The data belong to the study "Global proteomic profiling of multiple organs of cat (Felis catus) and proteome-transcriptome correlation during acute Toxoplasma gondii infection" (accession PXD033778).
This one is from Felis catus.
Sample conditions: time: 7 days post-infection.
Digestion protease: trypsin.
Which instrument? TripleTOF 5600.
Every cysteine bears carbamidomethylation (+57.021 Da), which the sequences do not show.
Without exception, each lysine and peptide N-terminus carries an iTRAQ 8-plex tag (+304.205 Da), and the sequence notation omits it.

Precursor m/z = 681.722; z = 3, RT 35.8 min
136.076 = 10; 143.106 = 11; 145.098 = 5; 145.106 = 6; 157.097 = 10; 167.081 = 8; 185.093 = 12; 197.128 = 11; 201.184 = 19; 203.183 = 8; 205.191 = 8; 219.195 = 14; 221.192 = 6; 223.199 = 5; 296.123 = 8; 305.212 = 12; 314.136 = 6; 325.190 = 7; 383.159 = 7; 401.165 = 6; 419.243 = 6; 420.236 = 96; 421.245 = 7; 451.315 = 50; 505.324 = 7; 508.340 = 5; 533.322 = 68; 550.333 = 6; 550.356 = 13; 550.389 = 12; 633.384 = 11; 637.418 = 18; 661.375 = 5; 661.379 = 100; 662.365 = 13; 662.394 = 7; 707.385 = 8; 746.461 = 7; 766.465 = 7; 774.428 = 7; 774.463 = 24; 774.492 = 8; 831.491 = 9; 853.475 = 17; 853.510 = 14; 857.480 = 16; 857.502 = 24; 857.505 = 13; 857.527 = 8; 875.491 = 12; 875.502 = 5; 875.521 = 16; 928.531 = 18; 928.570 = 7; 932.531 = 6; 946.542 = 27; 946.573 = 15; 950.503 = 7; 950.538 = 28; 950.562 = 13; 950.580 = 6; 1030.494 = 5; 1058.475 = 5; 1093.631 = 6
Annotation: 157.097 (int PS-CO) | 167.081 (int PS-H2O) | 185.093 (int PS) | 296.123 (int PSE-H2O) | 305.212 (intact tag) | 314.136 (int PSE) | 401.165 (int PSES) | 420.236 (b1) | 451.315 (y1) | 505.324 (a2) | 533.322 (b2) | 550.389 (y2) | 633.384 (a3) | 637.418 (y3) | 661.379 (b3) | 766.465 (y4) | 774.463 (b4) | 853.510 (y5) | 857.505 (b5-H2O) | 875.521 (b5) | 928.531 (b6-H2O) | 932.531 (y6-H2O) | 946.542 (b6) | 950.538 (y6) | 1093.631 (b7)
Proposed peptide: DIQLTAFPSESVK
Confidence: 0.99
Modified residues: only the fixed ones
Chemical formula: C78[13C]14H151N21[15N]2O28
Calculated monoisotopic mass: 2042.1509 Da
Intensity explained: 62%
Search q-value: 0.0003
From protein: Ig-like domain-containing protein (VCAM1, A0ABI7Z2Z2)
Location: 659-671
Observed mass: 2042.144 Da
Order not fixed by the main ion series: none